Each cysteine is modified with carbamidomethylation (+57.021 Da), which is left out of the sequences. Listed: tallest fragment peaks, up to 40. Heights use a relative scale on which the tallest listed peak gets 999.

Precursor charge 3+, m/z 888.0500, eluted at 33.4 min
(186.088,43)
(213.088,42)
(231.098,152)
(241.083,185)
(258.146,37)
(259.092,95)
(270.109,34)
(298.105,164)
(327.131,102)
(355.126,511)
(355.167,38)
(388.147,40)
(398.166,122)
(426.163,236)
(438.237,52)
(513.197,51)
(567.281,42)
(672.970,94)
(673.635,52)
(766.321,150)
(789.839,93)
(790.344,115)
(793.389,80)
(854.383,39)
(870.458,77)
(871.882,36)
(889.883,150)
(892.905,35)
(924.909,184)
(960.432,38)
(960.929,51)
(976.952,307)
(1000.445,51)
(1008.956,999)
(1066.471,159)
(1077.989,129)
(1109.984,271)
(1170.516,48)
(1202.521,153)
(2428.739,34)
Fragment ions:
  186.09 QG internal
  213.09 DP internal
  231.10 a2
  241.08 b2-H2O
  258.15 y2-NH3
  259.09 b2
  298.11 b3-H2O
  355.13 b4-H2O
  426.16 b5-H2O
  438.24 y3
  513.20 b6-H2O
  567.28 y4
  789.84 y12(2+)
  790.34 y12(2+)+i
  892.91 y15-CH4SO(2+)
  924.91 y15(2+)
  960.43 y16(2+)
  960.93 y16(2+)+i
  976.95 y17-CH4SO(2+)
  1000.45 y17-NH3(2+)
  1008.96 y17(2+)
  1066.47 y18(2+)
  1077.99 y19-CH4SO(2+)
  1109.98 y19(2+)
  1202.52 y22(2+)
Best match: EEGGASDPAAAQGM(ox)TREEYEEYQK [fairly high, 90%]
Molecular formula: C109H164N30O46S; Matched intensity: 79%; Observed mass: 2661.128 Da

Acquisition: Organism(s): Homo sapiens. The proteins were cleaved with trypsin. Fragmentation | HCD.